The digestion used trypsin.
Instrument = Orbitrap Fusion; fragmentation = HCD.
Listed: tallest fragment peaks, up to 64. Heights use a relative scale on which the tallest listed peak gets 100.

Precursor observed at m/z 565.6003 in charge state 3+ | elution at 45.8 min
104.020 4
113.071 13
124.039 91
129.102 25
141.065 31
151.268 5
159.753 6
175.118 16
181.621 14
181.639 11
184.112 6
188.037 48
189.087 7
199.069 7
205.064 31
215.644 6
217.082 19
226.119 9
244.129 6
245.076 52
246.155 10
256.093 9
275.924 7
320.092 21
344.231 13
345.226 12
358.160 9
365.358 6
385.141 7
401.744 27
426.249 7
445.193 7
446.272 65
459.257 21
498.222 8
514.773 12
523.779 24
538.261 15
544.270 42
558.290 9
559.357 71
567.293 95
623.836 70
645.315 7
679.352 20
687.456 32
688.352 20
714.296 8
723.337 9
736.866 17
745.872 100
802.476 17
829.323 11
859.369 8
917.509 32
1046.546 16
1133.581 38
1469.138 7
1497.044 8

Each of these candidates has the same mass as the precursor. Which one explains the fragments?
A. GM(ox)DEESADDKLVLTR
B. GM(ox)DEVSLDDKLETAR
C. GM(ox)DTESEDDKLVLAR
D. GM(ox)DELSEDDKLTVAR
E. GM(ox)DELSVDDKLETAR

(D)
Looking at matched b and y ions, we get 6 for A, 7 for B, 6 for C, 20 for D and 11 for E.

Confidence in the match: secure, 99%
Assignments: 141.065 (b2-CH4SO), 175.118 (y1), 189.087 (internal-SE-CO), 205.064 (b2), 217.082 (internal-SE), 244.129 (internal-DK), 245.076 (internal-DE), 246.155 (y2), 256.093 (b3-CH4SO), 320.092 (b3), 344.231 (y6++), 345.226 (y3), 358.160 (internal-DEL), 401.744 (y7++), 445.193 (internal-DELS), 446.272 (y4), 459.257 (y8++), 498.222 (b5-CH4SO), 514.773 (y9-H2O++), 523.779 (y9++), 544.270 (parent-CH4SO+++), 558.290 (y10-H2O++), 559.357 (y5), 567.293 (y10++), 623.836 (y11++), 679.352 (y12-H2O++), 687.456 (y6), 688.352 (y12++), 714.296 (b7-CH4SO), 736.866 (y13-H2O++), 745.872 (y13++), 802.476 (y7), 829.323 (b8-CH4SO), 917.509 (y8), 1046.546 (y9), 1133.581 (y10)